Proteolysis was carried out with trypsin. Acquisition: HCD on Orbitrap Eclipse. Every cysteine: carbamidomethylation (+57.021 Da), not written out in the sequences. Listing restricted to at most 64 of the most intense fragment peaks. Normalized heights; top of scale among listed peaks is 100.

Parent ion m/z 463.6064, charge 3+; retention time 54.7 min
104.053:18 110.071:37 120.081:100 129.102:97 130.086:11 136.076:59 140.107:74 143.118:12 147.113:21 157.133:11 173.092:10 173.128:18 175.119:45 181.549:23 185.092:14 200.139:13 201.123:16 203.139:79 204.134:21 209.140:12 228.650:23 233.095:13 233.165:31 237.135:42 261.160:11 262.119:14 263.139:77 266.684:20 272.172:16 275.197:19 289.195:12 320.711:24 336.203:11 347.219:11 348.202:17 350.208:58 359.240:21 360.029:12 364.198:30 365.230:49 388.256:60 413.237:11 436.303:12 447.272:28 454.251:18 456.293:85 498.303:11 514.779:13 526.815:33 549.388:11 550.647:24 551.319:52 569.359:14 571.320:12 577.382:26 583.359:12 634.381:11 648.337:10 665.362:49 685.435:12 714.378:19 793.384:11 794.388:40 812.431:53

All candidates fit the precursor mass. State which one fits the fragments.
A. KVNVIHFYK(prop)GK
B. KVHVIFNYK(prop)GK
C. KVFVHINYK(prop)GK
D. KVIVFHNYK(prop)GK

B fits best. The b and y ion matches total 4 for A, 9 for B, 5 for C and 5 for D.

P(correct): 0.90
Annotation: 147.113 -> y1 | 204.134 -> y2 | 388.256 -> y3 | 551.319 -> y4 | 665.362 -> y5 | 812.431 -> y6 | 365.230 -> b3 | 577.382 -> b5 | 289.195 -> b5^2 | 129.102 -> y1-H2O | 130.086 -> y1-NH3 | 648.337 -> y5-NH3 | 347.219 -> b3-H2O | 348.202 -> b3-NH3 | 447.272 -> b4-NH3 | 549.388 -> a5 | 336.203 -> internal-VHV | 110.071 -> immonium H | 120.081 -> immonium F | 136.076 -> immonium Y